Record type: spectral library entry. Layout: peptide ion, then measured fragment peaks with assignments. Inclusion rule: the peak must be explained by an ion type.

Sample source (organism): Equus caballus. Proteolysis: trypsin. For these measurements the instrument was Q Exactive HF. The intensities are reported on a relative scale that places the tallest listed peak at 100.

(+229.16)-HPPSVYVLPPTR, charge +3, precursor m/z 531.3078
136.076: 43 [imm(Y)]
158.092: 21 [y1-17]
175.119: 100 [y1]
230.170: 68 [tag ion]
235.639: 9 [y4^2]
315.681: 20 [b4-18^2]
324.687: 24 [b4^2]
339.234: 14 [a1]
365.216: 15 [b5-18^2]
367.229: 68 [b1]
373.219: 14 [y3]
374.221: 26 [b5^2]
453.245: 19 [y4-17]
455.753: 13 [b6^2]
470.272: 71 [y4]
583.356: 25 [y5]
682.424: 19 [y6]
747.435: 17 [b5]
845.486: 14 [y7]
Match confidence: firm

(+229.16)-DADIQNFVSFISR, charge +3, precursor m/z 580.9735
120.081: 83 [imm(F)]
158.092: 12 [y1-17]
175.119: 32 [y1]
207.113: 8 [internal SF-28]
230.170: 19 [tag ion]
235.107: 6 [internal SF]
245.124: 8 [y2-17]
262.151: 5 [y2]
345.197: 5 [b1]
416.234: 6 [b2]
522.303: 7 [y4]
531.261: 100 [b3]
609.335: 41 [y5]
644.345: 22 [b4]
708.403: 22 [y6]
772.403: 16 [b5]
886.447: 12 [b6]
969.512: 9 [y8]
Match confidence: firm

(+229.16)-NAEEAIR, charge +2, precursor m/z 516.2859
112.087: 11 [imm(R-17)]
158.092: 33 [y1-17]
175.119: 100 [y1]
230.170: 89 [tag ion]
344.212: 11 [b1]
359.238: 11 [y3]
544.293: 19 [b3]
673.336: 28 [b4]
716.374: 8 [a5]
744.372: 29 [b5]
Match confidence: firm